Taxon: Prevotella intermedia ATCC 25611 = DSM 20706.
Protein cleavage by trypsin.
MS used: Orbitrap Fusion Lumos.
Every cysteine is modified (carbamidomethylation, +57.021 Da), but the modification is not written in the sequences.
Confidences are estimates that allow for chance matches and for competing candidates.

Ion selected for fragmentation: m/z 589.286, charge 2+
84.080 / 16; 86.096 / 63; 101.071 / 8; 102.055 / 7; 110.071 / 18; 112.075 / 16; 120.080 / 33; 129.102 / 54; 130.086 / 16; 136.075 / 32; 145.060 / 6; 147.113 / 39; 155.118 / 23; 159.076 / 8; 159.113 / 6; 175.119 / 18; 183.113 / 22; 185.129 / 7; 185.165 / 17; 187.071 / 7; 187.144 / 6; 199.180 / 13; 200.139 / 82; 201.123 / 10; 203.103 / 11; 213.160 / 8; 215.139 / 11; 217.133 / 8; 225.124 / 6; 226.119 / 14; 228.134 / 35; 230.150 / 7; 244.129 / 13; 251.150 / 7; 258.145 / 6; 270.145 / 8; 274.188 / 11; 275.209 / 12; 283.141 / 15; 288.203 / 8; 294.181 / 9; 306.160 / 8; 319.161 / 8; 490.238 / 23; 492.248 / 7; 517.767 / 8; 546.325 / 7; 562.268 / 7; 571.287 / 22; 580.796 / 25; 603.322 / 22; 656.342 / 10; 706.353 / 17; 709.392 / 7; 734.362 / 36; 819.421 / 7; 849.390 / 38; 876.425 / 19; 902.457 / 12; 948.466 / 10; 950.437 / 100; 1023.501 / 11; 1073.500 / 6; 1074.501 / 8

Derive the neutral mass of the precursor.
The expression (m/z − 1.00728) × 2 evaluates to 1176.557 Da.

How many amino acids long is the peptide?
Length: 10 residues.

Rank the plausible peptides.
NLTDMINNSR - confident

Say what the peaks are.
175.119 (y1), 490.238 (y4), 603.322 (y5), 734.362 (y6), 849.390 (y7), 950.437 (y8), 228.134 (b2), 200.139 (a2), 86.096 (L/I immonium)

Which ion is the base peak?
The peak at m/z 950.437 is the ion y8, which here means the last 8 residues (TDMINNSR), charge 1+.

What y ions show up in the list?
y1, y4, y5, y6, y7 and y8.

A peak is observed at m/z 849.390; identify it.
m/z 849.390 is y7: the last 7 residues (DMINNSR), charge 1+.

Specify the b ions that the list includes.
b2.